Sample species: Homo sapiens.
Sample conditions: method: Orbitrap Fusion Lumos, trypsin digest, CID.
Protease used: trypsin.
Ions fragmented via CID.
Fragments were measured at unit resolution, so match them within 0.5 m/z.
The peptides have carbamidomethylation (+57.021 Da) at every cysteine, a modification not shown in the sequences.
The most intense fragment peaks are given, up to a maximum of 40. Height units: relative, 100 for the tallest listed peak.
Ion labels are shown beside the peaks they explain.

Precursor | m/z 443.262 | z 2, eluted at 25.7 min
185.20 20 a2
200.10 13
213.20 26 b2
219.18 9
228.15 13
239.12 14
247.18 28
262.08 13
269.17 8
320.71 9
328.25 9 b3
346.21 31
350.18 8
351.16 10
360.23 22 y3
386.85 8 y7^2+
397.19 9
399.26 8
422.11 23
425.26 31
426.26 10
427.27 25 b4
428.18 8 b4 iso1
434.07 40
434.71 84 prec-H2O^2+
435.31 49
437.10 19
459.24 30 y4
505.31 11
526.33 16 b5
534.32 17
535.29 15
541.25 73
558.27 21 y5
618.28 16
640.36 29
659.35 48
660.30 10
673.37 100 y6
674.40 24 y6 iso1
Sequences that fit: {"IVDVVANR": "confident"}
Formula: C38H68N12O12
Calculated monoisotopic mass: 884.5080 Da
Share of listed intensity explained: 41%
Bond coverage: 5 of 7
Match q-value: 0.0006
Termini: one end was not made by the enzyme
Order not shown by the fragments: A6-R8